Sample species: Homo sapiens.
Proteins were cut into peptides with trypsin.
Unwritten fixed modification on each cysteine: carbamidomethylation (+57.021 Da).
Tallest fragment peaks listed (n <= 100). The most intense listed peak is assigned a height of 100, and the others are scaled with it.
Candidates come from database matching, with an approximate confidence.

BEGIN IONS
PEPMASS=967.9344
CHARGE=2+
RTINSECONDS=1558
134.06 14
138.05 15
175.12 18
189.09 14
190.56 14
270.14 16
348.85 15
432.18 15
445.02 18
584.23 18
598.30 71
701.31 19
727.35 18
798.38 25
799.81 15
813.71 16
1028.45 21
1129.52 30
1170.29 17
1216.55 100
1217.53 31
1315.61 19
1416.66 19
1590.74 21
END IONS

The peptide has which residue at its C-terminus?
R, arginine.

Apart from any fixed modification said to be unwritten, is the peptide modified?
Modifications to report: none.

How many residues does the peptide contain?
The peptide is 17 residues long.

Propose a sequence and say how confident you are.
DTQSSTVSTTEAEPYYR
Reliability: 0.99

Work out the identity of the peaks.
{"175.12": "y1", "189.09": "a2", "432.18": "b4", "598.30": "y4", "701.31": "b7-H2O", "727.35": "y5", "798.38": "y6", "1028.45": "y8", "1129.52": "y9", "1216.55": "y10", "1315.61": "y11", "1416.66": "y12", "1590.74": "y14"}

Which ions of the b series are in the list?
b4.

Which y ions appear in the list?
y1, y4, y5, y6, y8, y9, y10, y11, y12 and y14.

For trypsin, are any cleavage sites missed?
No, none.